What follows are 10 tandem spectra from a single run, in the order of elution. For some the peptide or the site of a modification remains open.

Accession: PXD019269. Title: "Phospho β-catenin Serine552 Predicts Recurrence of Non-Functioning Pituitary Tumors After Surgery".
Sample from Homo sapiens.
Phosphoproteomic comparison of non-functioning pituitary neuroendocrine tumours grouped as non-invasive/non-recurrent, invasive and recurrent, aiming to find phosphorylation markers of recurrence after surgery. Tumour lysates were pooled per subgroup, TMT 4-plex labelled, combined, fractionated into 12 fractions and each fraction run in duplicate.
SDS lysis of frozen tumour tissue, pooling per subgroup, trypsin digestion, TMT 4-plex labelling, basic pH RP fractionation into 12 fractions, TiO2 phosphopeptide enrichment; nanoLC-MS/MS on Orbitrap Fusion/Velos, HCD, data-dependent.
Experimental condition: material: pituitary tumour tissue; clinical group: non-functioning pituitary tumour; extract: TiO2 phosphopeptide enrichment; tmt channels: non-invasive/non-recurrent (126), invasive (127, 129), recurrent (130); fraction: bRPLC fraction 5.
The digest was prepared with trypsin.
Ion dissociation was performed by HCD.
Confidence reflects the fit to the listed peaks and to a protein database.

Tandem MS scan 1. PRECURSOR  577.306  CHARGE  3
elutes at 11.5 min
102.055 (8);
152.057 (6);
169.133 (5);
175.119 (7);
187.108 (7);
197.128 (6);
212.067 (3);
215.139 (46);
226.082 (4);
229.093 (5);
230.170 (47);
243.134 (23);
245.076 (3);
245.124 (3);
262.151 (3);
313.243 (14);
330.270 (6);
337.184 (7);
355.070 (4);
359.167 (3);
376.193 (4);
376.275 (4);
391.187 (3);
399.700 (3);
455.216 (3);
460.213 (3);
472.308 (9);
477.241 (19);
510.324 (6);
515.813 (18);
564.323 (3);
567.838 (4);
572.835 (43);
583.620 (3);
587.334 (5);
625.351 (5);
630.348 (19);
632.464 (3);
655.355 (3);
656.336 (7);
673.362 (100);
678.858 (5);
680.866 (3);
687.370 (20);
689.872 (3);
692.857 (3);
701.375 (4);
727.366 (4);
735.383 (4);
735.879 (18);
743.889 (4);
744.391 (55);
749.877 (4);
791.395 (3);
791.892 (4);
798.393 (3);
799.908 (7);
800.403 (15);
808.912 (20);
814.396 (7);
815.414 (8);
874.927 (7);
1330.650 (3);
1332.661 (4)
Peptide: LENNDNK(tmt)PVTNSR, 0.99
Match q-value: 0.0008
Fragment ions:
* 102.055 = immonium E
* 169.133 = internal PV-CO
* 175.119 = y1
* 197.128 = internal PV
* 215.139 = a2
* 229.093 = internal NN
* 230.170 = intact tag
* 243.134 = b2
* 245.124 = y2-NH3
* 262.151 = y2
* 337.184 = y6++
* 359.167 = y3-NH3
* 376.193 = y3
* 460.213 = y4-NH3
* 472.308 = internal NK(tmt)
* 477.241 = y4
* 515.813 = y7++
* 564.323 = y8-NH3++
* 572.835 = y8++
* 587.334 = internal DNK(tmt)
* 630.348 = y9++
* 655.355 = y6-H2O
* 656.336 = y6-NH3
* 673.362 = y6
* 678.858 = y10-NH3++
* 687.370 = y10++
* 701.375 = internal NDNK(tmt)
* 735.383 = y11-H2O++
* 735.879 = y11-NH3++
* 744.391 = y11++
* 799.908 = y12-H2O++
* 800.403 = y12-NH3++
* 808.912 = y12++

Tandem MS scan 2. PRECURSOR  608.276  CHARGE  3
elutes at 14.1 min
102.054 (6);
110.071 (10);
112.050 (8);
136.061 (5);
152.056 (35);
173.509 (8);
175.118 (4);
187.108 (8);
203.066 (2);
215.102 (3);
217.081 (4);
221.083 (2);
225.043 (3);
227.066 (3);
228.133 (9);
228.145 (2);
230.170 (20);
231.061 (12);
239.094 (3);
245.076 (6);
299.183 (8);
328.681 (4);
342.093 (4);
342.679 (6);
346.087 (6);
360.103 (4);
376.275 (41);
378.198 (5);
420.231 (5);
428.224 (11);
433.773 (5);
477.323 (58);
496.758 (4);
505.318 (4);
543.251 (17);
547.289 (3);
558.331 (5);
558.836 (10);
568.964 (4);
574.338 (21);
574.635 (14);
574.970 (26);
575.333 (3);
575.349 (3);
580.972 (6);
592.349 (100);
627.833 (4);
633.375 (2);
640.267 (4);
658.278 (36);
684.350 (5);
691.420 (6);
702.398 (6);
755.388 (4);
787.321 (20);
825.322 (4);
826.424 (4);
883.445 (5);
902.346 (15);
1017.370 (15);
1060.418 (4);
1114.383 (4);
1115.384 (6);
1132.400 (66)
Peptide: RAAEDDEDDDVDTK(tmt), 0.99
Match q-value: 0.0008 | Protein: Prothymosin alpha (PTMA, P06454) | Position in protein: 90-103 | Taxon: Homo sapiens
Fragment ions:
* 102.054 = immonium E
* 187.108 = internal DV-CO
* 203.066 = internal DD-CO
* 215.102 = internal DV
* 217.081 = internal DT
* 227.066 = internal ED-H2O
* 228.145 = b2
* 230.170 = intact tag
* 231.061 = internal DD
* 245.076 = internal ED
* 299.183 = b3
* 342.093 = internal EDD-H2O
* 346.087 = internal DDD
* 360.103 = internal EDD
* 376.275 = y1
* 428.224 = b4
* 477.323 = y2
* 543.251 = b5
* 574.338 = y3-H2O
* 592.349 = y3
* 640.267 = b6-H2O
* 658.278 = b6
* 691.420 = y4
* 787.321 = b7
* 902.346 = b8
* 1017.370 = b9
* 1114.383 = b10-H2O
* 1132.400 = b10

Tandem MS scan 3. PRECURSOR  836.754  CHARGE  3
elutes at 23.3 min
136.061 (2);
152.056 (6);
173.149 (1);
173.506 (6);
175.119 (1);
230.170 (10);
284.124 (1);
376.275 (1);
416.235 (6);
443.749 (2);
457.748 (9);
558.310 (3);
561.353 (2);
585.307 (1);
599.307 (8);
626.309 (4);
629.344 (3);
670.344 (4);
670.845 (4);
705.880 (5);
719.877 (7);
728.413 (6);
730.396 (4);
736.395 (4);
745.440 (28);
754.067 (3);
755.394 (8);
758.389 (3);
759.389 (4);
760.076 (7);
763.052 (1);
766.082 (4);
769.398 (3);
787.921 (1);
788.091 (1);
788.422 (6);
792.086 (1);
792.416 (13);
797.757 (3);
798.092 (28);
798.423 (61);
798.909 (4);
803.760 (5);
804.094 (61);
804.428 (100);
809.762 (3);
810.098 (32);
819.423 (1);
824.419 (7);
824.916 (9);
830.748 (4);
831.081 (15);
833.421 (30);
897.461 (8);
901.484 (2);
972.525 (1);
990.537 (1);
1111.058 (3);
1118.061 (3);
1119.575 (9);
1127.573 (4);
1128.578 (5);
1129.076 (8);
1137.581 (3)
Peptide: (tmt)-GEAAAERPGEAAVASS(ph)PSK(tmt)AN, 0.95
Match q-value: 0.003 | Protein: Myristoylated alanine-rich C-kinase substrate (MARCKS, P29966) | Position in protein: 12-32 | Taxon: Homo sapiens
Fragment ions:
* 230.170 = intact tag
* 284.124 = internal PGE
* 416.235 = b2
* 457.748 = b7++
* 558.310 = b4
* 561.353 = y3
* 599.307 = b10++
* 626.309 = b11-NH3++
* 629.344 = b5
* 670.344 = b12++
* 670.845 = b12++ M+1
* 719.877 = b13++
* 728.413 = y5-NH3
* 730.396 = a6
* 745.440 = y5
* 755.394 = b14++
* 758.389 = b6
* 798.909 = b15++
* 804.094 = prec-H3PO4+++
* 804.428 = prec-H3PO4+++ M+1
* 830.748 = prec-H2O+++
* 831.081 = prec-NH3+++
* 833.421 = b16-H3PO4++
* 897.461 = b7-NH3
* 901.484 = y7-H3PO4
* 972.525 = y8-H3PO4

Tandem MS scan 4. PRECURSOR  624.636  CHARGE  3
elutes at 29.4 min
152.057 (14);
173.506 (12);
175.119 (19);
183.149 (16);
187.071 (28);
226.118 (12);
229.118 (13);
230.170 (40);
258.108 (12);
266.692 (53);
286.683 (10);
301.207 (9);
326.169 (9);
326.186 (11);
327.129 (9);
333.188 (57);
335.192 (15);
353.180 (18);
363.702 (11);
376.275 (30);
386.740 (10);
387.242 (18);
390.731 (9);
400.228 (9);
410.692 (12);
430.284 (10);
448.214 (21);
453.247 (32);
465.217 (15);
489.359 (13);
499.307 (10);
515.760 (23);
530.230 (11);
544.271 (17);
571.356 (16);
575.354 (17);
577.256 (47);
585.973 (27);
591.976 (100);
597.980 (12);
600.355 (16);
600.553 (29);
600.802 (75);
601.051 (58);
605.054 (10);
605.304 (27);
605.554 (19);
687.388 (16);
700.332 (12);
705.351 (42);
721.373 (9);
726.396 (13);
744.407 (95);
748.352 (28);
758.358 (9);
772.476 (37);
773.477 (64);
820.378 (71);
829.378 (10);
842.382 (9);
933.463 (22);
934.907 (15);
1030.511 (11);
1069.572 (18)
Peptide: no peptide assigned

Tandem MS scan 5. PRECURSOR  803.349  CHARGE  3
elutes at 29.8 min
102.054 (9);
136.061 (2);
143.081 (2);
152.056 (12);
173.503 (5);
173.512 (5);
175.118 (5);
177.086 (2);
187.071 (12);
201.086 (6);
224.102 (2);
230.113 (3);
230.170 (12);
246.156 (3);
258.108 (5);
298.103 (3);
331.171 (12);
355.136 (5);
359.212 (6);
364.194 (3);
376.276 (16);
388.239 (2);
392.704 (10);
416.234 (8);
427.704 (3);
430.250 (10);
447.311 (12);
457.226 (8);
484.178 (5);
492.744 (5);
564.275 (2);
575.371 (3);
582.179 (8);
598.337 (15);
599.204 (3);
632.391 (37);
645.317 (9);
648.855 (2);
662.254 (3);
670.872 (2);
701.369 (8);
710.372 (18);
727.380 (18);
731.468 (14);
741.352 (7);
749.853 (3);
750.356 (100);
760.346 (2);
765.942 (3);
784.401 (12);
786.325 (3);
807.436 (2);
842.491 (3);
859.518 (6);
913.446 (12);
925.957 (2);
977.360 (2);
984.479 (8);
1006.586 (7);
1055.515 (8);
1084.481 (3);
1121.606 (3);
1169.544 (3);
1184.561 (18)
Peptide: (tmt)-EAPAEGEAAEPGS(ph)PTAAEGEAAS, 0.80; else (tmt)-EAPAEGEAAEPGSPT(ph)AAEGEAAS, 0.05
Protein: Myristoylated alanine-rich C-kinase substrate (MARCKS, P29966) | Position in protein: 106-128 | Taxon: Homo sapiens
Fragment ions under the best match:
* 102.054 = immonium E
* 177.086 = y2
* 230.113 = y3-H2O
* 230.170 = intact tag
* 258.108 = internal AEG
* 359.212 = b1
* 430.250 = b2
* 598.337 = b4
* 727.380 = b5
* 784.401 = b6
* 913.446 = b7
* 984.479 = b8
* 1055.515 = b9
* 1184.561 = b10

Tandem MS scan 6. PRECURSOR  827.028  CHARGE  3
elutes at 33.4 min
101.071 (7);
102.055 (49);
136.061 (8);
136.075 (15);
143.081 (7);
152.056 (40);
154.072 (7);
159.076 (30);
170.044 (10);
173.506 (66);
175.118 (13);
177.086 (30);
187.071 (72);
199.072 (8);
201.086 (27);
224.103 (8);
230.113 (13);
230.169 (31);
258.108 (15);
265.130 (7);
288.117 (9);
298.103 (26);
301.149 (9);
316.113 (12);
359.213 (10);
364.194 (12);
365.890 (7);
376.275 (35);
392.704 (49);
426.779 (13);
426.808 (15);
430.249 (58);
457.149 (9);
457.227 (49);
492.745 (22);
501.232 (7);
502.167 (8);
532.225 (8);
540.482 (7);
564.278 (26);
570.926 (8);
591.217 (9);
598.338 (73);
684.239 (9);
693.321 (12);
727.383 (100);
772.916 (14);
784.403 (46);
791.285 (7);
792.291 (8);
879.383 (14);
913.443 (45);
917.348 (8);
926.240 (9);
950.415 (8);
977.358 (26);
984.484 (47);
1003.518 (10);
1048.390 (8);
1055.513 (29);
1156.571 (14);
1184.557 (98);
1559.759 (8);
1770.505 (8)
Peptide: (tmt)-EAPAEGEAAEPGS(ph)PTAAEGEAASA, 0.85
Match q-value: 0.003 | Protein: Myristoylated alanine-rich C-kinase substrate (MARCKS, P29966) | Position in protein: 106-129 | Taxon: Homo sapiens
Fragment ions:
* 102.055 = immonium E
* 159.076 = y2-H2O
* 177.086 = y2
* 230.113 = y3-H2O
* 230.169 = intact tag
* 258.108 = internal AEG
* 298.103 = internal EGE-H2O
* 301.149 = y4-H2O
* 316.113 = internal EGE
* 359.213 = b1
* 430.249 = b2
* 591.217 = internal PGS(ph)PTA
* 598.338 = b4
* 727.383 = b5
* 784.403 = b6
* 913.443 = b7
* 984.484 = b8
* 1055.513 = b9
* 1156.571 = a10
* 1184.557 = b10

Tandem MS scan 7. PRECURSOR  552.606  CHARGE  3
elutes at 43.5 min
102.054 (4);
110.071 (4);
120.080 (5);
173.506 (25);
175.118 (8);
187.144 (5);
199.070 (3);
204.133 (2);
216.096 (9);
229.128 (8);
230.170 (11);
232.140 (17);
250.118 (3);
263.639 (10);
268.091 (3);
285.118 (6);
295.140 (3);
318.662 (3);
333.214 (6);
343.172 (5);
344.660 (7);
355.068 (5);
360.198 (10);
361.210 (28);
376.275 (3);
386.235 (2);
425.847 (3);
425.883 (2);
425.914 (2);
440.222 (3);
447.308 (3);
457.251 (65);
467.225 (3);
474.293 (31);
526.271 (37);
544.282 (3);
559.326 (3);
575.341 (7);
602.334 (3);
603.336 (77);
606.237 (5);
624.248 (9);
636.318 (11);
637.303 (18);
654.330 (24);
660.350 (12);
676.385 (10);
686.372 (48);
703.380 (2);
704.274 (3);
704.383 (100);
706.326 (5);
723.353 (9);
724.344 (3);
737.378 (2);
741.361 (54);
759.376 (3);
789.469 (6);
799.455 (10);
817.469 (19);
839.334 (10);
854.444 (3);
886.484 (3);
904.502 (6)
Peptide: (tmt)-MLETLSQS(ph)PQGR, 0.99
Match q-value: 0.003 | Protein: Poly(rC)-binding protein 1 (PCBP1, Q15365) | Position in protein: 166-177 | Taxon: Homo sapiens
Fragment ions:
* 102.054 = immonium E
* 175.118 = y1
* 216.096 = internal SQ
* 229.128 = y4++
* 230.170 = intact tag
* 232.140 = y2
* 263.639 = y5-H3PO4++
* 333.214 = a1
* 343.172 = y3-NH3
* 360.198 = y3
* 361.210 = b1
* 440.222 = y4-NH3
* 457.251 = y4
* 474.293 = b2
* 526.271 = y5-H3PO4
* 575.341 = a3
* 603.336 = b3
* 606.237 = y5-H2O
* 624.248 = y5
* 654.330 = y6-H3PO4
* 676.385 = a4
* 686.372 = b4-H2O
* 704.383 = b4
* 741.361 = y7-H3PO4
* 789.469 = a5
* 799.455 = b5-H2O
* 817.469 = b5
* 839.334 = y7
* 854.444 = y8-H3PO4
* 886.484 = b6-H2O
* 904.502 = b6

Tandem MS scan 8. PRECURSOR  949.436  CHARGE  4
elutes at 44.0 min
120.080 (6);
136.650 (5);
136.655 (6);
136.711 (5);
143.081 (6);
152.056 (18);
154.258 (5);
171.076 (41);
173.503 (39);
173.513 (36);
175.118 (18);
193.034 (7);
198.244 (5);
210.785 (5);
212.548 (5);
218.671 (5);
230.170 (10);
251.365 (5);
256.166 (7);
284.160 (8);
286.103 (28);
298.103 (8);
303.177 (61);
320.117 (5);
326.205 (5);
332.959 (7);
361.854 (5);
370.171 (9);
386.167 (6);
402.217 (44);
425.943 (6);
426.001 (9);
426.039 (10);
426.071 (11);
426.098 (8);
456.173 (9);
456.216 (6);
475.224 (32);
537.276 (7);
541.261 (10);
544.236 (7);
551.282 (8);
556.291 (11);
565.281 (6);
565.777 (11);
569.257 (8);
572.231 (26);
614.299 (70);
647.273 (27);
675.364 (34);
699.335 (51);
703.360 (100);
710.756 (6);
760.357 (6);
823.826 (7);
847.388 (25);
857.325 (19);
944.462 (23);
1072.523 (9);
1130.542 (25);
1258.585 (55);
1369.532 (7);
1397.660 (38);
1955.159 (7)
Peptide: (tmt)-GDPGFP(ox)GAQGEP(ox)GSQGEP(ox)GDP(ox)GLP(ox)GPP(ox)GLSIGDGDQR, 0.40
Fragment ions:
* 120.080 = immonium F
* 143.081 = internal P(ox)G-CO
* 171.076 = internal P(ox)G
* 175.118 = y1
* 230.170 = intact tag
* 284.160 = internal P(ox)GL
* 286.103 = internal P(ox)GD
* 303.177 = y2
* 370.171 = internal P(ox)GAQ
* 386.167 = internal AQGE
* 402.217 = b2
* 456.173 = internal P(ox)GDP(ox)G
* 475.224 = y4
* 551.282 = internal P(ox)GLP(ox)GP
* 556.291 = b4
* 565.777 = y11++
* 569.257 = internal P(ox)GDP(ox)GL
* 572.231 = internal P(ox)GSQGE
* 614.299 = y12++
* 647.273 = y6
* 675.364 = a5
* 699.335 = y14++
* 703.360 = b5
* 760.357 = y7
* 847.388 = y8
* 944.462 = b8
* 1072.523 = b9
* 1130.542 = y11
* 1258.585 = b11
* 1397.660 = y14

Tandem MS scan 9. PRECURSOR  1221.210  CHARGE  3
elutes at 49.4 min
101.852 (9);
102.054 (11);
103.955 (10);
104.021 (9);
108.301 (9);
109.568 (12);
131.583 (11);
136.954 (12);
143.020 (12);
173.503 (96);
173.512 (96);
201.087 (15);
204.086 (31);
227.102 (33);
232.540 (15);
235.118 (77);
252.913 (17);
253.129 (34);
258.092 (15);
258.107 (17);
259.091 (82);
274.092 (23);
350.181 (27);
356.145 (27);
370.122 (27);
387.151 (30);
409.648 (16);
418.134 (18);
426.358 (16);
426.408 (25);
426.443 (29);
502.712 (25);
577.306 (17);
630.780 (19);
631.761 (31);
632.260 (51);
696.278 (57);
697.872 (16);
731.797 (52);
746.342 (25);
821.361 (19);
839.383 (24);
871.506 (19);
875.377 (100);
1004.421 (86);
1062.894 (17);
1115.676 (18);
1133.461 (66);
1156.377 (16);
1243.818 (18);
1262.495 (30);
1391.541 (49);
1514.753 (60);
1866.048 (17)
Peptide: (tmt)-EEEEEEEEEAEAGEEAVPEEEGPTVVLNPHP, 0.90
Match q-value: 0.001 | Protein: Chromogranin-A (CHGA, P10645) | Position in protein: 228-258 | Taxon: Homo sapiens
Fragment ions:
* 102.054 = immonium E
* 235.118 = y2-H2O
* 253.129 = y2
* 258.107 = internal EAG
* 350.181 = y3
* 356.145 = internal PEE
* 387.151 = internal EAGE
* 577.306 = y5
* 746.342 = b4
* 875.377 = b5
* 1004.421 = b6
* 1133.461 = b7
* 1262.495 = b8
* 1391.541 = b9
* 1514.753 = y14

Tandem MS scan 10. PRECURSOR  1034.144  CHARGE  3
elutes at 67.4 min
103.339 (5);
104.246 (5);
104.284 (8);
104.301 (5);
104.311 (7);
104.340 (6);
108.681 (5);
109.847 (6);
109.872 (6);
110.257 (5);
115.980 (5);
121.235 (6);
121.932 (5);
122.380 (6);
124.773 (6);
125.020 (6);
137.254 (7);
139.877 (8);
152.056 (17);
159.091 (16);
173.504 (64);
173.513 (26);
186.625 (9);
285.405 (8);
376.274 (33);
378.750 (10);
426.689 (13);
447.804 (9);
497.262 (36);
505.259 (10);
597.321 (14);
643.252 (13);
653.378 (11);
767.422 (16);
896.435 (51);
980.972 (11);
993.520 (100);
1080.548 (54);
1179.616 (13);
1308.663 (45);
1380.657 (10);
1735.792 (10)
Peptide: (tmt)-GFYPSDIS(ph)VEWESN(deam)GQPENNYK(tmt) isolated at M+1, 0.60; else (tmt)-GFYPSDIS(ph)VEWESNGQPENNYK(tmt) isolated at M+2, 0.20; else (tmt)-GFYPSDIS(ph)VEWESNGQ(deam)PENNYK(tmt) isolated at M+1, 0.05
Protein: Immunoglobulin heavy constant gamma 2 (IGHG2, P01859) | Position in protein: 250-271 | Taxon: Homo sapiens
Fragment ions under the best match:
* 159.091 = immonium W
* 376.274 = y1
* 497.262 = y6++
* 597.321 = b3
* 653.378 = y3
* 767.422 = y4
* 896.435 = b6
* 993.520 = y6
* 1380.657 = y10